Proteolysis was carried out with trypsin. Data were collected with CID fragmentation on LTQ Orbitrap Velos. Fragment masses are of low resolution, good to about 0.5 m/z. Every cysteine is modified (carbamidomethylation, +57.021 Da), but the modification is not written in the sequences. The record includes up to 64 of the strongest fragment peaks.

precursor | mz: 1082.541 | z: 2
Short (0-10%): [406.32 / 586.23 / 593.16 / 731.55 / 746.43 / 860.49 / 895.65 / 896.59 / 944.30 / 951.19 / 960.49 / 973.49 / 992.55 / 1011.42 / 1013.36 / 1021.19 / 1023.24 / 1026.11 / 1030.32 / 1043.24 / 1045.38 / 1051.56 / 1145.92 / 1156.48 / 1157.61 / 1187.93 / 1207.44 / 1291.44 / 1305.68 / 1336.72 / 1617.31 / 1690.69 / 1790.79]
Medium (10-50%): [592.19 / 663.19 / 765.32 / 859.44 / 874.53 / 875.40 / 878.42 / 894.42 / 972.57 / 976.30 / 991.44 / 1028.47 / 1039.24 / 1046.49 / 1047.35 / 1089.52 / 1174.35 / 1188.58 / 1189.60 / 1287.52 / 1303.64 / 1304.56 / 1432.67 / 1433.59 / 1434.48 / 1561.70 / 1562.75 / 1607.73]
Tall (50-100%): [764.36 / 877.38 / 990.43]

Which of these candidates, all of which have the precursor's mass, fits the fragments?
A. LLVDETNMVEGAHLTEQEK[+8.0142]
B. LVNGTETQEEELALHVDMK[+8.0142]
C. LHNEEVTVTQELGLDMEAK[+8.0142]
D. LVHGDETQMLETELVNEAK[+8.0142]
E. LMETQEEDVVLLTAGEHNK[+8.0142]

The answer is E, LMETQEEDVVLLTAGEHNK[+8.0142]. Matching the b and y ions to the spectrum gives 2 for A, 3 for B, 3 for C, 3 for D and 18 for E.

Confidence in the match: 0.99
Peak identities: y3 at 406.32; b5-NH3 at 586.23; y5 at 592.19; y5 isotope at 593.16; y6 at 663.19; y7 at 764.36; y7 isotope at 765.32; y8-H2O at 859.44; y8 at 877.38; y8 isotope at 878.42; y17++ at 960.49; b8 at 976.30; y9 at 990.43; y9 isotope at 991.44; y18++ at 1026.11; a9 at 1047.35; y10 at 1089.52; b10-H2O at 1156.48; b10 at 1174.35; y11 at 1188.58; y11 isotope at 1189.60; b11 at 1287.52; y12 at 1303.64; y12 isotope at 1304.56; y13 at 1432.67; y13 isotope at 1433.59; y14 at 1561.70; y14 isotope at 1562.75; y16 at 1790.79